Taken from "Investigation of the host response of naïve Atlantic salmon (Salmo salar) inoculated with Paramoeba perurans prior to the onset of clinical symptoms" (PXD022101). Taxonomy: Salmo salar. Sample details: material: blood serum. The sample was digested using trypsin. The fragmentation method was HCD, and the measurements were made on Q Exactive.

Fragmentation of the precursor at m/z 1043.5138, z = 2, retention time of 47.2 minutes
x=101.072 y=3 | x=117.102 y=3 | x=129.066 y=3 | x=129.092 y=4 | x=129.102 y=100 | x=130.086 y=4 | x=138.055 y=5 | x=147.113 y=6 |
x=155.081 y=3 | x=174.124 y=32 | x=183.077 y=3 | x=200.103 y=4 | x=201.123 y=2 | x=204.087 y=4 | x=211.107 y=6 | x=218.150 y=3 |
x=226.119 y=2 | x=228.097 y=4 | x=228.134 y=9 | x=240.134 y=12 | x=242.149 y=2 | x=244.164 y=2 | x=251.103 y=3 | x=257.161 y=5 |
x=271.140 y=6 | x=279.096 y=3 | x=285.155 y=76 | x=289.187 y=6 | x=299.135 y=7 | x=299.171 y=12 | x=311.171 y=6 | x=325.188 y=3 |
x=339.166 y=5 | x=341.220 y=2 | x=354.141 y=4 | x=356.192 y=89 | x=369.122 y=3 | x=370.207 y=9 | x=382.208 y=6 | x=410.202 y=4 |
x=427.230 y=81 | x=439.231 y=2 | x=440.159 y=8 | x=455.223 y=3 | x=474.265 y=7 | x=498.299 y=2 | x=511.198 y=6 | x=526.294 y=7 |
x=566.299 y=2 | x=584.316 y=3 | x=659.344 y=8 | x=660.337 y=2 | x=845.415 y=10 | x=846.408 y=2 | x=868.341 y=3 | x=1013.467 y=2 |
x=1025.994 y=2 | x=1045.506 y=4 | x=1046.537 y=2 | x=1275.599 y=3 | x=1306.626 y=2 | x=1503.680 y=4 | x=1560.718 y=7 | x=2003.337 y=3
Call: [+57.0215]-VQAAVGPMTESLGEGQGQAAK
Estimated probability: 75%
Lower-ranked matches: none
Measured neutral mass: 2085.013 Da
Annotation: y1 +K at 147.113; y2 +A at 218.150; y3 +A at 289.187; y5 +GQ at 474.265; y7 +GQ at 659.344; y9 +GE at 845.415; y13 at 1275.599; y16 +GPM at 1560.718; b2 +[+57.0215]-VQ at 285.155; b3 +A at 356.192; b4 +A at 427.230; b5 +V at 526.294; y1-NH3 at 130.086; y2-NH3 at 201.123; b3-NH3 at 339.166; b4-NH3 at 410.202; b6-NH3 at 566.299; a1 at 129.102; a2 at 257.161; a5 at 498.299; internal GP at 155.081; internal QA at 200.103; internal AVG at 228.134; internal AAV at 242.149; internal QAA at 271.140; internal AAVG at 299.171; internal AVGP at 325.188; internal QAAV at 370.207; Imm-Q at 101.072